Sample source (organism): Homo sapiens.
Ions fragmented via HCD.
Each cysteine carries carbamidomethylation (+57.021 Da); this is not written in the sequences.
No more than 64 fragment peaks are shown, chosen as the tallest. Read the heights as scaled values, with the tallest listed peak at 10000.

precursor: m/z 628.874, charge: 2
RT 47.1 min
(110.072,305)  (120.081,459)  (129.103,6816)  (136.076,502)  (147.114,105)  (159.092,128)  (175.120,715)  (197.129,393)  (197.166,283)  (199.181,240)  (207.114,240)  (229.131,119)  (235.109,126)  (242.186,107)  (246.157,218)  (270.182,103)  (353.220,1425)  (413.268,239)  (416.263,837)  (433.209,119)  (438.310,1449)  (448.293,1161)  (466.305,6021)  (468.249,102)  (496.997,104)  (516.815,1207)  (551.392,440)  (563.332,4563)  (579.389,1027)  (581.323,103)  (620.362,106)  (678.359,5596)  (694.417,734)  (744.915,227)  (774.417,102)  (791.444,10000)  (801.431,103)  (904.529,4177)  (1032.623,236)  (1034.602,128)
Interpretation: (-17.03)-QIKIIDFGLAR 0.99
Modified residues: cyclisation to pyroglutamate on the N-terminus
Intensity explained: 81%
Cleavages seen: 8 of 10
What each peak is:
175.120  y1
246.157  y2
416.263  y4
563.332  y5
678.359  y6
791.444  y7
904.529  y8
1032.623  y9
516.815  y9++
353.220  b3
466.305  b4
579.389  b5
694.417  b6
229.131  y2-NH3
774.417  y7-NH3
207.114  b2-H2O
448.293  b4-H2O
197.129  a2
438.310  a4
551.392  a5
620.362  p-NH3++
242.186  internal IK
433.209  internal IDFG
120.081  imm. F